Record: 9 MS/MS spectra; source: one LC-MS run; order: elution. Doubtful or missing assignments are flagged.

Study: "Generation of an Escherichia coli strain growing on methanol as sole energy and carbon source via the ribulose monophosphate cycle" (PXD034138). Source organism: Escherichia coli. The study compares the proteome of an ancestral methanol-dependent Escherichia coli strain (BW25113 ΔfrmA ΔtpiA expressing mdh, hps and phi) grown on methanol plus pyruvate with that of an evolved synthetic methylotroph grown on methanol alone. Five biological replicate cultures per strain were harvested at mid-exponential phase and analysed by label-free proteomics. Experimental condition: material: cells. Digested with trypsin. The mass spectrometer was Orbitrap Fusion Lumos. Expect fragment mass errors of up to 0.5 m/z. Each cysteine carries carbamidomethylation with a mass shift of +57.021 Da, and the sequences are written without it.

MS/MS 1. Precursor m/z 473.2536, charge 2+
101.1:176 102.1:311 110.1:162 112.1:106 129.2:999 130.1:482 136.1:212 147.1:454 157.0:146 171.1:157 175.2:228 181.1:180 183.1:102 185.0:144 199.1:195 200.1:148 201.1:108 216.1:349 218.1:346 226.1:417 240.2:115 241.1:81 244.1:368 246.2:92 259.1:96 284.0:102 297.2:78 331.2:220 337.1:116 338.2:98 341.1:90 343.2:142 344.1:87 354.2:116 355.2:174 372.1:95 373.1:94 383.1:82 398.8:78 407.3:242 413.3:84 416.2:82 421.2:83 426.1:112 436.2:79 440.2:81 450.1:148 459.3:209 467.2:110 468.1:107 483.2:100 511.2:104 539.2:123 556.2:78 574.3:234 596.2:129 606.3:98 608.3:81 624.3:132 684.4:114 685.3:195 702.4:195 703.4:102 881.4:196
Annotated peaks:
y1 +K 147.1
y2 +A 218.1
y3 +L 331.2
y4 +K 459.3
y5 +D 574.3
y6 +Q 702.4
y7++ +E 416.2
b2 +NE 244.1
b3 +Q 372.1
y1-H2O 129.2
y5-H2O 556.2
y6-H2O 684.4
b2-H2O 226.1
b3-H2O 354.2
b3-NH3 355.2
a2 216.1
y6 M+1 703.4
Candidate sequences: {"NEQDKLAK": "99%"}

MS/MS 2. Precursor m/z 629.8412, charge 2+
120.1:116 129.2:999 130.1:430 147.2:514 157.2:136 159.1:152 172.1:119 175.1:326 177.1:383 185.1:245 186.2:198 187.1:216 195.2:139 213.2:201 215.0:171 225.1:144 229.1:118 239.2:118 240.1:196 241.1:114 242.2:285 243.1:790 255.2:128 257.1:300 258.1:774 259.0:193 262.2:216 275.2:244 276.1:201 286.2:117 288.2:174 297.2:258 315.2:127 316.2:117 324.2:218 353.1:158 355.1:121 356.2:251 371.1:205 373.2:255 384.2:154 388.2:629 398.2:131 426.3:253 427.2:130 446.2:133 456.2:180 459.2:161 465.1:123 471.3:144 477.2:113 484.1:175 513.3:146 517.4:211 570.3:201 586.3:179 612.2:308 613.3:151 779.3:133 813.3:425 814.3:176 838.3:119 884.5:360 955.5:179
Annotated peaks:
y1 +K 147.2
y4 +AVE 446.2
b4 471.3
b5 +V 570.3
b7 +QD 813.3
b8 +A 884.5
y1-H2O 129.2
b3-NH3 353.1
a2 243.1
b7 M+1 814.3
Candidate sequences: {"[+43.0058]-ARVTVQDAVEK": "45%", "another sequence or form": "55%"}

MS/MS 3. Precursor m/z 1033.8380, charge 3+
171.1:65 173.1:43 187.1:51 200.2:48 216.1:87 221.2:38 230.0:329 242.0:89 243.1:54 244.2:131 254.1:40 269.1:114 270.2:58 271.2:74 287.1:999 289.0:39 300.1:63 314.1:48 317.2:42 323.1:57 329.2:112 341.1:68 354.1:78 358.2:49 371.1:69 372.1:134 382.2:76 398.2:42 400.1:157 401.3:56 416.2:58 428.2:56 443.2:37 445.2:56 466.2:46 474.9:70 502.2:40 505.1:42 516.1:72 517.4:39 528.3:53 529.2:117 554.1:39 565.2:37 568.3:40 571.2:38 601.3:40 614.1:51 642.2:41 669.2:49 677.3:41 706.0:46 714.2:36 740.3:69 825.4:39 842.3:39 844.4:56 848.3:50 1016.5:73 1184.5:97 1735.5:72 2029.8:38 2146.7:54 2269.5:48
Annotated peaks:
y3 +AVK 317.2
y4 +Q 445.2
y5 +A 516.1
y6++ +E 323.1
y8 +KA 844.4
y10 +GD 1016.5
y12 +PA 1184.5
b2 +[+43.0058]-DA 230.0
b3 +G 287.1
b4 +I 400.1
b5 +E 529.2
y3-NH3 300.1
y4-NH3 428.2
y17-H2O++ 825.4
b3-H2O 269.1
b4-H2O 382.2
b7-H2O 669.2
a4 372.1
b4 M+1 401.3
Candidate sequences: {"[+43.0058]-DAGIEASQIGYVNAHGTSTPAGDKAEAQAVK": "40%", "another sequence or form": "60%"}

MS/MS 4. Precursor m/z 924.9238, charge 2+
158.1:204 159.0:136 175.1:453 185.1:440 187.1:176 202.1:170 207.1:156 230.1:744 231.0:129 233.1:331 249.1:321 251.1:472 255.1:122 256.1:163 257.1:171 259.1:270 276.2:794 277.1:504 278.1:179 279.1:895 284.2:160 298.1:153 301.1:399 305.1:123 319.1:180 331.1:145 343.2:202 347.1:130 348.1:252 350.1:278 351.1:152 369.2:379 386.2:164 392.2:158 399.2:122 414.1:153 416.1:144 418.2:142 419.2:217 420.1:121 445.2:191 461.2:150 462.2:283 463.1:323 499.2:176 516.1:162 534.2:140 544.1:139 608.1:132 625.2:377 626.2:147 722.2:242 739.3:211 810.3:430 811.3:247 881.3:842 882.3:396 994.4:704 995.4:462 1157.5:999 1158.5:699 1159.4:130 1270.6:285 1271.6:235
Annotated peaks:
y1 +R 175.1
y2 +T 276.2
y4 +GE 462.2
y5 +Y 625.2
y6 +N 739.3
y7 +A 810.3
y8 +A 881.3
y9 +L 994.4
y10 +Y 1157.5
y11 +I 1270.6
b2 +YD 279.1
b3 +A 350.1
y1-NH3 158.1
y2-NH3 259.1
y4-NH3 445.2
y6-NH3 722.2
a2 251.1
y5 M+1 626.2
y7 M+1 811.3
y8 M+1 882.3
y9 M+1 995.4
y10 M+1 1158.5
y11 M+1 1271.6
Candidate sequences: {"YDAN[+0.9840]NIYLAANYGETR": "50%", "YDANN[+0.9840]IYLAANYGETR": "35%"}

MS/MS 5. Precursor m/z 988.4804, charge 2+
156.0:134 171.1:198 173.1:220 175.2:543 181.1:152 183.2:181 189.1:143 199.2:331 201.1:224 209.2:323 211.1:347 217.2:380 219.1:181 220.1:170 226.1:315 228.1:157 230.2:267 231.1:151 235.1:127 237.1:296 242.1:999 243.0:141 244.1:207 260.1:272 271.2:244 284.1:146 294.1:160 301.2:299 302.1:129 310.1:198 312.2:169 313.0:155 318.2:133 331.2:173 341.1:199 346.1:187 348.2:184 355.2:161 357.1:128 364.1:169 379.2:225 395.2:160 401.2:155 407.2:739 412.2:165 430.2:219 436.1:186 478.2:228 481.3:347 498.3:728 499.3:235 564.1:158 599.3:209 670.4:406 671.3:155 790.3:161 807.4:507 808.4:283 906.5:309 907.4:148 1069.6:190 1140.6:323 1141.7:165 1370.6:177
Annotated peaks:
y1 +R 175.2
y3 +LI 401.2
y4 +P 498.3
y5 +T 599.3
y6 +A 670.4
y7 +H 807.4
y8 +V 906.5
y9 +Y 1069.6
y10 +A 1140.6
b2 +[+43.0058]-SE 260.1
b3 +F 407.2
b4 +A 478.2
y2-NH3 271.2
y4-NH3 481.3
b2-H2O 242.1
a3 379.2
y4 M+1 499.3
y6 M+1 671.3
y7 M+1 808.4
y10 M+1 1141.7
Candidate sequences: {"[+43.0058]-SEFAENDAYVHATPLIR": "90%"}

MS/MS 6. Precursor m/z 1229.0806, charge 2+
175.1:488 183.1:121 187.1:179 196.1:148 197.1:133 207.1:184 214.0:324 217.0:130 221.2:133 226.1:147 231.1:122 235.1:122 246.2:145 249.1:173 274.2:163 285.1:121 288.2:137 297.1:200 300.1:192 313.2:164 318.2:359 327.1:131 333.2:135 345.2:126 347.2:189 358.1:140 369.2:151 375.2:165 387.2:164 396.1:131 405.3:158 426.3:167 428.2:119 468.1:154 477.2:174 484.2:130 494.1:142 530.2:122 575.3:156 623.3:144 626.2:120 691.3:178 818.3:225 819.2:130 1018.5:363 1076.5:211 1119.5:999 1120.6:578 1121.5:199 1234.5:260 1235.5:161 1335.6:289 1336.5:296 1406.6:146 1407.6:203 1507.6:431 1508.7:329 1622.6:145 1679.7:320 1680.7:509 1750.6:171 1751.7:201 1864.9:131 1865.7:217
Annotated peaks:
y1 +R 175.1
y2 +A 246.2
y3 +T 347.2
y4 +F 494.1
y10 1018.5
y11 +T 1119.5
y12 +D 1234.5
y13 +T 1335.6
y14 +A 1406.6
y15 +T 1507.6
y17 +GD 1679.7
y18 +A 1750.6
y19 +N 1864.9
y4-NH3 477.2
b3-H2O 214.0
b6-H2O 575.3
y8 or b9-NH3 818.3
y16 or b17-NH3 1622.6
y11 M+1 1120.6
y12 M+1 1235.5
y13 M+1 1336.5
y15 M+1 1508.7
y18 M+1 1751.7
Candidate sequences: {"GSSFTLNAGDTATDTTVN[-17.0265]GGLFTAR": "70%", "another sequence or form": "30%"}

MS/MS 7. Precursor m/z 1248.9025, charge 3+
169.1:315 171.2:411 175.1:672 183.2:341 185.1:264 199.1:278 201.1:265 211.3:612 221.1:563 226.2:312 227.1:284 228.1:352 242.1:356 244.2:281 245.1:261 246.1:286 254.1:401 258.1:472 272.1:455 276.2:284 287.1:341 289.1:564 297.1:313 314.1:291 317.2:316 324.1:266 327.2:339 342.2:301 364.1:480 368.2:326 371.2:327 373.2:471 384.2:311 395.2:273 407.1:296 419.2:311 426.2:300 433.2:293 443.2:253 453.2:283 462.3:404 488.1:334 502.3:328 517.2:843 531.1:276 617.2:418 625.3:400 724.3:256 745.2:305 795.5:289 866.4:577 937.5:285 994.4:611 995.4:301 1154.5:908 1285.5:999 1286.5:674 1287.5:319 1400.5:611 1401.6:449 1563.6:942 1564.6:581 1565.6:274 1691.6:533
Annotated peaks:
y1 +R 175.1
y4 +GVM 462.3
y5 +Y 625.3
y6 +V 724.3
y8 +AA 866.4
y9 +A 937.5
y10 +G 994.4
y11 +C 1154.5
y12 +M 1285.5
y13 +D 1400.5
y14 +Y 1563.6
y15 +K 1691.6
b2 +GL 171.2
b3 +T 272.1
b4 +F 419.2
b15++ 745.2
b3-H2O 254.1
a3 244.2
y7 or y21+++ 795.5
y10 M+1 995.4
y12 M+1 1286.5
y13 M+1 1401.6
y14 M+1 1564.6
Candidate sequences: {"GLTFDSGGISIKPSEGMDEMKYDMCGAAAVYGVMR as its M+1 isotope": "99%"}

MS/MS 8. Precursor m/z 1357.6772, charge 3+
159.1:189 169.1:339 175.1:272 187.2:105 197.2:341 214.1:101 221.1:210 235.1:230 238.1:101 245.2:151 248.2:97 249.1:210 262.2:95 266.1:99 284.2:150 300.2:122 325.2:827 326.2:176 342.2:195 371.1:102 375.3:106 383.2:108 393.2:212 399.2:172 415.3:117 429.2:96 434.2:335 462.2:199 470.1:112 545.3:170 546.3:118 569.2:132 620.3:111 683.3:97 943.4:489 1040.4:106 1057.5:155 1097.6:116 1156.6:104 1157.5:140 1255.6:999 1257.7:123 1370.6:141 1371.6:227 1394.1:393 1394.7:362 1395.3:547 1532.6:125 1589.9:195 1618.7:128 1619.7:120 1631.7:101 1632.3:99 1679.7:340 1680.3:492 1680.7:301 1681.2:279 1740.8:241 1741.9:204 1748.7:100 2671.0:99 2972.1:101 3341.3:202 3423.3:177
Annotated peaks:
y1 +R 175.1
y2 +S 262.2
y3 +I 375.3
y4++ +V 238.1
y5 +A 545.3
y9 943.4
y10 +N 1057.5
y11 +V 1156.6
y12 +V 1255.6
y13 +D 1370.6
y16 +AWI 1740.8
y25++ 1394.1
y28++ +YID 1589.9
b2 +SV 187.2
b3 +P 284.2
b4 +V 383.2
y2-NH3 245.2
y10-NH3 1040.4
b2-H2O 169.1
b3-H2O 266.1
a6 620.3
W immonium 159.1
y16 M+1 1741.9
Candidate sequences: {"SVPVQHPM[+15.9949]YIDGQFVTWRGDAWIDVVNPATEAVISR as its M+1 isotope": "70%", "SVPVQ[+0.9840]HPM[+15.9949]YIDGQFVTWRGDAWIDVVNPATEAVISR": "15%", "another sequence or form": "15%"}

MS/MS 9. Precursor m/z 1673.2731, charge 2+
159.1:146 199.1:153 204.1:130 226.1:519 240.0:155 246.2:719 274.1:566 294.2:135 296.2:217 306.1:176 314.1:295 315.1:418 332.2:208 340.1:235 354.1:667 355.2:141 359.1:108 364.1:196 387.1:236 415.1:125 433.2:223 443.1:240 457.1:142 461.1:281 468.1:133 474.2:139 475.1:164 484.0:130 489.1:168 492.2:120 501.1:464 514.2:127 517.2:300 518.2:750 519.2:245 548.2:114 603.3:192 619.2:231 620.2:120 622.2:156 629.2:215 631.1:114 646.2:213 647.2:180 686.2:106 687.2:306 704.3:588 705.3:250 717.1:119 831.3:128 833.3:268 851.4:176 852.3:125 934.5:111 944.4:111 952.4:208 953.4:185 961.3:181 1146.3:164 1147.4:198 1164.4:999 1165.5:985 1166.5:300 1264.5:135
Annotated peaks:
y2 +GK 204.1
y3 +Q 332.2
y4 +E 461.1
y5 +G 518.2
y6 +W 704.3
y7 +F 851.4
y8 +T 952.4
y10 +PD 1164.4
b2 +CL 274.1
b3 +I 387.1
b4 +N 501.1
b9 1146.3
y3-H2O 314.1
y3-NH3 315.1
y4-H2O 443.1
y6-NH3 687.2
y7-H2O 833.3
a2 246.2
a3 359.1
W immonium 159.1
y5 M+1 519.2
y6 M+1 705.3
Candidate sequences: {"CLINPQQYEAMYQQSINVPDTFWGEQGK as its M+1 isotope": "90%"}